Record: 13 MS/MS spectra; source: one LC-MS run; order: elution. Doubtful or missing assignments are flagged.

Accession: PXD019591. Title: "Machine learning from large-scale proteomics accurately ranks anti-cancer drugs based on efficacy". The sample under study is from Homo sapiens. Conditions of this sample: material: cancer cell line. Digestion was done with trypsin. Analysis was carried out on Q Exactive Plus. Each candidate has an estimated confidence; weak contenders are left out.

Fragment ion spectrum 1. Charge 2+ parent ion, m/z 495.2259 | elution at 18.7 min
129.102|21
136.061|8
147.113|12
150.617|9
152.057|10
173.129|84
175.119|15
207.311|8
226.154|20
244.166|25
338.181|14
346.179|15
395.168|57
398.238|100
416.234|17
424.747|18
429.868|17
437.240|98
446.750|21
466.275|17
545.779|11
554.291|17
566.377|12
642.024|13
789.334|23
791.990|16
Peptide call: SIHSS(ph)PGPK (prob. 0.75); else SIHS(ph)SPGPK (prob. 0.25)
These differ only in where the modification sits.
Species: Homo sapiens
Marked peaks, assuming the first:
398.238,y4
173.129,a2
395.168,y7 2+
244.166,y2
789.334,y7
129.102,y1-H2O
226.154,y2-H2O
554.291,y6-H3PO4
346.179,y7-H3PO4 2+
338.181,b3
147.113,y1

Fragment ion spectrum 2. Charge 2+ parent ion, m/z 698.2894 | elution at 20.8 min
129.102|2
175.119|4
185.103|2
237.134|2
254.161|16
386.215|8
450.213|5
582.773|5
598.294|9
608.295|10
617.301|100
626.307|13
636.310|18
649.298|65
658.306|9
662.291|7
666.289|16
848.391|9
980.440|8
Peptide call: PRPSES(ph)PDQM(ox)R (prob. 0.70); else PRPS(ph)ESPDQM(ox)R (prob. 0.15)
These differ only in where the modification sits.
Species: Homo sapiens
Marked peaks, assuming the first:
649.298,prec-H3PO4 2+
636.310,b6-H3PO4
254.161,b2
666.289,prec-CH4SO 2+
598.294,y5-CH4SO
848.391,b8-H3PO4
386.215,y3-CH4SO
662.291,y5
450.213,y3
175.119,y1
237.134,b2-NH3

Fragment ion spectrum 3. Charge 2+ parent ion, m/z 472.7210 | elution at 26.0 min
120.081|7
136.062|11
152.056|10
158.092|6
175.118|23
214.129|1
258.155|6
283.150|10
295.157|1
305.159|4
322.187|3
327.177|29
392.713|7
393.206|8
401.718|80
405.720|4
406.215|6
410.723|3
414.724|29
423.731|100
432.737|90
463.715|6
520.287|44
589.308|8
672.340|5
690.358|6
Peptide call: RTS(ph)PTFR (prob. 0.99)
Theoretical neutral mass: 943.4277 Da; Bonds covered: 4 of 6; Species: Homo sapiens
Marked peaks:
423.731,prec-H3PO4 2+
520.287,y4
327.177,b3-H3PO4
175.118,y1
589.308,y5-H3PO4
120.081,F immonium
258.155,b2
690.358,y6-H3PO4
158.092,y1-NH3
406.215,y3-NH3
463.715,prec-H2O 2+
672.340,b6-H3PO4
305.159,y2-NH3
322.187,y2
295.157,y5-H3PO4 2+

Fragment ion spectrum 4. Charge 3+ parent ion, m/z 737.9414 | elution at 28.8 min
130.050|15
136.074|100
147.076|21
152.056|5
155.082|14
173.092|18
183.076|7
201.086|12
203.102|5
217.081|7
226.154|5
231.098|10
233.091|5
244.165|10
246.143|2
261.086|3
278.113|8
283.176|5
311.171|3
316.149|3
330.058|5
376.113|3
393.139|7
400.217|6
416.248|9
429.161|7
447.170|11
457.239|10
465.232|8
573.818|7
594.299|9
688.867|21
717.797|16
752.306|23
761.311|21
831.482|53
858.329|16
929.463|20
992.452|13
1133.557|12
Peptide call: EAYNDSS(ph)DEESSSHHGPGVQ (prob. 0.70); else EAYNDS(ph)SDEESSSHHGPGVQ (prob. 0.10)
These differ only in where the modification sits.
Marked peaks, assuming the first:
136.074,Y immonium
147.076,y1
761.311,y15-H3PO4 2+
173.092,a2
717.797,y14-H3PO4 2+
130.050,y1-NH3
155.082,internal-GP
992.452,y10
201.086,b2
457.239,y5
594.299,y6
278.113,internal-YN
183.076,b2-H2O
393.139,internal-YND
217.081,internal-ES
400.217,y4
311.171,internal-GPGV
246.143,y2

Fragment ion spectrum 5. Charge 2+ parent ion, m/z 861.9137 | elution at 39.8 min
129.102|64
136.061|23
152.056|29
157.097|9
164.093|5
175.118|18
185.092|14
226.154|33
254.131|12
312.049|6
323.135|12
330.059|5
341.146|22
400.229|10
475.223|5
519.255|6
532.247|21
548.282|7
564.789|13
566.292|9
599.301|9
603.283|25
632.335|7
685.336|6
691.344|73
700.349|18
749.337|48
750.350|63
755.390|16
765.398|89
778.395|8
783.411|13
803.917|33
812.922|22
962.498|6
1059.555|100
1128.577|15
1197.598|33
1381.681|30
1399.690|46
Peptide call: PKPSSS(ph)PVIFAGGQDR (prob. 0.95)
Theoretical neutral mass: 1721.8138 Da; Bonds covered: 8 of 15; Species: Homo sapiens
Marked peaks:
1059.555,y10
750.350,y7
749.337,y14 2+
1399.690,y14-H3PO4
226.154,b2
603.283,y6
812.922,prec-H3PO4 2+
532.247,y5
175.118,y1
700.349,y14-H3PO4 2+
1128.577,y11-H3PO4
185.092,internal-PS
564.789,y11-H3PO4 2+
157.097,internal-PS-CO
566.292,b6-H3PO4
962.498,y9
475.223,y4

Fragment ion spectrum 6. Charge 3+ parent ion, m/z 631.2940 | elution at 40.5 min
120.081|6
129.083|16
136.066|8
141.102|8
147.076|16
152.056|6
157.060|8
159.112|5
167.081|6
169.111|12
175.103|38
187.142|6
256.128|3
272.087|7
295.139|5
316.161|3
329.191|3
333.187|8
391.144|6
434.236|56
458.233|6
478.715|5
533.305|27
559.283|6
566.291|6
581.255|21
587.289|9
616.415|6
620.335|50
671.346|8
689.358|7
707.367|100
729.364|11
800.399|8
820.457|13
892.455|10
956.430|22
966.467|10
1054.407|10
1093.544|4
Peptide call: SSDTISKN(deam)GT(ph)LSSVTSAR (prob. 0.65); else SSDTIS(ph)KNGTLSSVTSAR via the M+1 peak (prob. 0.10); else S(ph)SDTISKNGTLSSVTSAR via the M+1 peak (prob. 0.05)
Species: Homo sapiens
Marked peaks, assuming the first:
707.367,y7
434.236,y4
620.335,y6
533.305,y5
147.076,a2
820.457,y8
1054.407,b10-H2O
333.187,y3
157.060,b2-H2O
689.358,y7-H2O
272.087,b3-H2O
391.144,b4
316.161,y3-NH3

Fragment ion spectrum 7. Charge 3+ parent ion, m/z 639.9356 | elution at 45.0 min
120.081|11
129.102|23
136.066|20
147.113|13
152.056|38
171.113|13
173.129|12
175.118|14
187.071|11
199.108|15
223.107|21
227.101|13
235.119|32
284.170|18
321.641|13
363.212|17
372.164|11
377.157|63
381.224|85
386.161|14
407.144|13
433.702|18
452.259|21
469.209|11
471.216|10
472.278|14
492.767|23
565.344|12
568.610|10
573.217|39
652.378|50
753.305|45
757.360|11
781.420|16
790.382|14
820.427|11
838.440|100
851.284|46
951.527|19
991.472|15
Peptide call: T(ph)RS(ph)PS(ph)PTLGESLAPHK (prob. 0.75); else T(ph)RS(ph)PSPT(ph)LGESLAPHK (prob. 0.10)
These differ only in where the modification sits.
Species: Homo sapiens
Marked peaks, assuming the first:
838.440,y8
381.224,y3
652.378,y6
129.102,y1-H2O
452.259,y4
951.527,y9
284.170,y2
363.212,y3-H2O
781.420,y7
147.113,y1
407.144,b3-H3PO4
565.344,y5
820.427,y8-H2O

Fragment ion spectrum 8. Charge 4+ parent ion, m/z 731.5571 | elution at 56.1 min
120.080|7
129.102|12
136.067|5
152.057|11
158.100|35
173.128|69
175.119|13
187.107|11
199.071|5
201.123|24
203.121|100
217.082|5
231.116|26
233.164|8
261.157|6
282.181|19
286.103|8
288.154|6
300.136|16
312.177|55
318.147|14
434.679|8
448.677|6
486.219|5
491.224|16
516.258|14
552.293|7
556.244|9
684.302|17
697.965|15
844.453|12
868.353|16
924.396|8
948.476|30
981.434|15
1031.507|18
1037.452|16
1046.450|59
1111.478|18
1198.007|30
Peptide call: MVSISSEPFGHLVDDDDIS(ph)DQEDHR (prob. 0.90)
Theoretical neutral mass: 2922.2015 Da; Bonds covered: 6 of 24; Species: Homo sapiens
Marked peaks:
203.121,a2
173.128,internal-SI-CO
1046.450,y18-H3PO4 2+
312.177,y2
1198.007,y21-H3PO4 2+
231.116,b2
201.123,internal-SI
684.302,y5
868.353,y7-H3PO4
491.224,y8-H3PO4 2+
300.136,b3-H2O
981.434,y8-H3PO4
318.147,b3
175.119,y1
187.107,internal-VS
556.244,y4
434.679,y7-H3PO4 2+
924.396,y16-H3PO4 2+
552.293,internal-PFGHL
120.080,F immonium
288.154,internal-SIS
199.071,internal-SE-H2O
217.082,internal-SE

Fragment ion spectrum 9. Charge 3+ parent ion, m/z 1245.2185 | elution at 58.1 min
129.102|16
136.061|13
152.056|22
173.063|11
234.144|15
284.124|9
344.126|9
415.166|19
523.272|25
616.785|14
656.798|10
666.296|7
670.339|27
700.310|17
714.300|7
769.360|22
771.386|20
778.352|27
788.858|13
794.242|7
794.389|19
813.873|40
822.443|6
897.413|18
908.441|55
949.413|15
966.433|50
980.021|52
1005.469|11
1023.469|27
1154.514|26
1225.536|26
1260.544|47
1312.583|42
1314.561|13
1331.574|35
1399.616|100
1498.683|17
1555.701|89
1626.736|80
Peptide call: KAALLAQ(deam)YADVTDEEDEADEKDDSGATTM(ox)NIGSDK (prob. 0.20); else KAALLAQYADVTDEEDEADEKDDSGATTM(ox)NIGSDK via the M+1 peak (prob. 0.20)
The extra dalton could be deamidation or an isotope peak.
Marked peaks, assuming the first:
1555.701,y15
1260.544,b23-NH3 2+
1312.583,y13
778.352,y15 2+
769.360,y15-H2O 2+
129.102,y1-H2O
656.798,y13 2+
714.300,y14 2+

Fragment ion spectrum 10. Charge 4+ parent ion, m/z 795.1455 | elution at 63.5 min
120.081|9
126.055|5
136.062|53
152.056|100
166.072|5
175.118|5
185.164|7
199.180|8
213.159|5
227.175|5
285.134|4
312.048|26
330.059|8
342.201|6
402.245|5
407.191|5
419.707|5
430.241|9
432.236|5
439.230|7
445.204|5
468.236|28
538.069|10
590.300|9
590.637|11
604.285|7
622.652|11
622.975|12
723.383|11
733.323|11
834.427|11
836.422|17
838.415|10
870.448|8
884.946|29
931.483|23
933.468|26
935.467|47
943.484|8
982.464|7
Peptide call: LLDYPNNLLSAPPPDVTQLT(ph)PPSHDLNR (prob. 0.50); else LLDYPNNLLSAPPPDVT(ph)QLTPPSHDLNR (prob. 0.40)
These differ only in where the modification sits.
Species: Homo sapiens
Marked peaks, assuming the first:
935.467,y8
884.946,y16-H3PO4 2+
468.236,y8 2+
933.468,y17-H3PO4 2+
836.422,y15-H3PO4 2+
838.415,y7
199.180,a2
943.484,b8
439.230,internal-PNNL
982.464,y17 2+
342.201,b3
227.175,b2
419.707,y7 2+
175.118,y1
402.245,y3
407.191,internal-PPPD

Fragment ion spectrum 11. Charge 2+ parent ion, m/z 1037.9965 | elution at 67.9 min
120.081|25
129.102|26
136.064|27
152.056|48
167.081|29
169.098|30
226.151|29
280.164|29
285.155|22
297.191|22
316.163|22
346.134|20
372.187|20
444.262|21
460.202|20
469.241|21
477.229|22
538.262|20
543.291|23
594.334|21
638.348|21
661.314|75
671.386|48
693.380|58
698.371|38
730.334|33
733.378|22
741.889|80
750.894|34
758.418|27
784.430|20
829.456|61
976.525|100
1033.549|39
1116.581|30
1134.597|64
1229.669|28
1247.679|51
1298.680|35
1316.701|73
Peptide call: KPAFNLSAFGTLS(ph)PSLGNSS (prob. 0.99)
Theoretical neutral mass: 2073.9772 Da; Bonds covered: 11 of 19; Species: Homo sapiens
Marked peaks:
976.525,b9
661.314,y7
1316.701,b13-H3PO4
1134.597,b11
829.456,b8
1247.679,b12
671.386,b6
1033.549,b10
750.894,b15-H3PO4 2+
730.334,y8-H3PO4
169.098,internal-PA
1116.581,b11-H2O
280.164,b3-NH3
1229.669,b12-H2O
758.418,b7
120.081,F immonium
543.291,internal-PAFNL
316.163,internal-PAF
285.155,internal-LGN
297.191,b3
477.229,y5
444.262,b4
469.241,internal-PSLGN
372.187,internal-SLGN
346.134,y4-H2O
460.202,y5-NH3

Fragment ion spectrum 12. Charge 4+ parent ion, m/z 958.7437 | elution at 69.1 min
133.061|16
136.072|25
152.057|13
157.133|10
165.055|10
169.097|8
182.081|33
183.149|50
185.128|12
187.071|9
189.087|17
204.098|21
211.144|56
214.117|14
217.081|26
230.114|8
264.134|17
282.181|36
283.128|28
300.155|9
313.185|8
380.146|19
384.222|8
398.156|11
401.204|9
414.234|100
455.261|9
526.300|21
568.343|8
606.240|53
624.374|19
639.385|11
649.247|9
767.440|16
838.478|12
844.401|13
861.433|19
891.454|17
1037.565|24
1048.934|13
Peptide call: AAALQALQAQAPTS(ph)PPPPPPPLKAEQEEEGLPLPLAN (prob. 0.80); else AAALQALQAQAPT(ph)SPPPPPPPLKAEQEEEGLPLPLAN (prob. 0.10)
These differ only in where the modification sits.
Species: Homo sapiens
Marked peaks, assuming the first:
414.234,y4
282.181,internal-PLA
1037.565,b11
204.098,y2
526.300,b6
624.374,y6
133.061,y1
767.440,b8
214.117,b3
838.478,b9
639.385,b7
300.155,y3-NH3
187.071,y2-NH3
455.261,b5
313.185,internal-ALQ
384.222,internal-AALQ

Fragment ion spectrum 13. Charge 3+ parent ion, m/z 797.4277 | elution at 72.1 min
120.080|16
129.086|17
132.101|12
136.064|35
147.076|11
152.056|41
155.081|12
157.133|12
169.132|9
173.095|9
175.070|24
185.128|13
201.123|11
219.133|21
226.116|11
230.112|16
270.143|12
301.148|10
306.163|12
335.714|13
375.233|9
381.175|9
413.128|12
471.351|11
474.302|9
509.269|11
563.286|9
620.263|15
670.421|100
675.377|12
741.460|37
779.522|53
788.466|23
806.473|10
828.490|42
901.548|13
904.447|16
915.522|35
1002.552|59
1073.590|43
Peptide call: ALTS(ph)PLQLLATQASSSAPVVVTR (prob. 0.80); else ALT(ph)SPLQLLATQASSSAPVVVTR (prob. 0.10)
These differ only in where the modification sits.
Species: Homo sapiens
Marked peaks, assuming the first:
670.421,y6
1002.552,y10
1073.590,y11
828.490,y8
741.460,y7
915.522,y9
175.070,internal-SS
230.112,internal-TQ
904.447,b8
335.714,y6 2+
185.128,b2
157.133,a2
201.123,internal-VT
147.076,internal-SS-CO
806.473,b8-H3PO4
301.148,internal-ATQ
474.302,y4
375.233,y3